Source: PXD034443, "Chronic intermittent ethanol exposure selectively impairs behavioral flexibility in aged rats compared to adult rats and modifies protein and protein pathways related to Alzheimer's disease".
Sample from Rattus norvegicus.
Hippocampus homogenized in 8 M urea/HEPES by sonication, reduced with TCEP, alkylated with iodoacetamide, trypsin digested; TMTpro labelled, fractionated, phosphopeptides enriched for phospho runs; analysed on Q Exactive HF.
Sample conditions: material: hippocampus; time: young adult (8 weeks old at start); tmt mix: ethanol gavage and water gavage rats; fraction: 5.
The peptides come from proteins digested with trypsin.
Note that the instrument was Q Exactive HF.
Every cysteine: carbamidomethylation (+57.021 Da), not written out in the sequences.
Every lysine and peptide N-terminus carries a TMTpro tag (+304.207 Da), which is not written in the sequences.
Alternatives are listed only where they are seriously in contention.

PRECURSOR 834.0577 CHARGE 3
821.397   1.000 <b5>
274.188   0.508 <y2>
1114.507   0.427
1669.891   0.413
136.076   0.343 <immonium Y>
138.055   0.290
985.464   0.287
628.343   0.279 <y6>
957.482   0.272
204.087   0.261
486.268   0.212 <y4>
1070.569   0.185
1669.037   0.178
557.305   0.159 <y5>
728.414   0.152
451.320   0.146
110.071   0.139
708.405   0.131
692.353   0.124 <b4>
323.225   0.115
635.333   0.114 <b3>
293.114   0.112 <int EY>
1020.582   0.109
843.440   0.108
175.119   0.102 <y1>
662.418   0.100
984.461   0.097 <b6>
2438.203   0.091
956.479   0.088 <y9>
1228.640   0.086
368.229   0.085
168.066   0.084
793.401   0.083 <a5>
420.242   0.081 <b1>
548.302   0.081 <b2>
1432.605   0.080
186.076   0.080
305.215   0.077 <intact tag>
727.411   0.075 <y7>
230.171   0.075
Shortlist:
* DQSGEYECSALNDVAAPDVR (0.99)
PTMs: only the fixed ones; Elemental formula: C97[13C]7H163N27[15N]2O40S; Theoretical neutral mass: 2499.1508 Da; Share of listed intensity explained: 48%; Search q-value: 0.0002; Source protein: Opioid-binding protein/cell adhesion molecule (Opcml, P32736); Position in protein: 195-214; Precursor neutral mass: 2499.151 Da